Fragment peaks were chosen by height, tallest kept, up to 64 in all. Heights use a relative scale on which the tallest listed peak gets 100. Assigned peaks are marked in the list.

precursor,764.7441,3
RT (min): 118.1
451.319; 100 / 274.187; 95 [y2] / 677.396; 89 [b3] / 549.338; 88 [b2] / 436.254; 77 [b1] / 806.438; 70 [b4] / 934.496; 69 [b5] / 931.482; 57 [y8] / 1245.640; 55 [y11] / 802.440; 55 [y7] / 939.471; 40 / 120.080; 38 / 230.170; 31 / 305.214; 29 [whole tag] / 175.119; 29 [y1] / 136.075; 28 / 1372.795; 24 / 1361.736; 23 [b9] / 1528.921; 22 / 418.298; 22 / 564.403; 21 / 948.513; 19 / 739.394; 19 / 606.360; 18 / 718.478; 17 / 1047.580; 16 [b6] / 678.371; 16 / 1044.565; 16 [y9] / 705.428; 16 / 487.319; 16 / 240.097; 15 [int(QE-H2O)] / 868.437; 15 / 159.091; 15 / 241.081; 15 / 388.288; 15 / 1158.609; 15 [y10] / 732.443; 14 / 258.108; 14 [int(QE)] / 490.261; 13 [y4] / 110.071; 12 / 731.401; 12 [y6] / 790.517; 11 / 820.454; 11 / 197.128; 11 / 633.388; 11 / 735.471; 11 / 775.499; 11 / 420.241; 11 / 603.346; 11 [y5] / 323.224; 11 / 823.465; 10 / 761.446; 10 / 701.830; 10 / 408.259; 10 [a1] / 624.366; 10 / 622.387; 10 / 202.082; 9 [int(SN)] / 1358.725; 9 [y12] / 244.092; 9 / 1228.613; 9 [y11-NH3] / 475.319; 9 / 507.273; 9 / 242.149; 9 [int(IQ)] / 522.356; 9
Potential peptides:
#1 (tmtpro)-MIQEQISNLEAQITDVR 99%
Modifications: a TMTpro tag on the N-terminus; Theoretical neutral mass: 2291.2116 Da; Matched intensity: 56%; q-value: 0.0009; Source protein: Keratin, type I cytoskeletal 9 (KRT9, P35527); Residues: 411-427; Order taken from the database: T14-D15

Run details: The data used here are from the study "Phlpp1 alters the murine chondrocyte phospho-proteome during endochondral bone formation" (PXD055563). Organism of origin: Mus musculus. Recorded for this sample: material: chondrocytes; extract: total protein (unenriched); fraction: 01. Enzyme: trypsin. Note that the instrument was Orbitrap Fusion Lumos.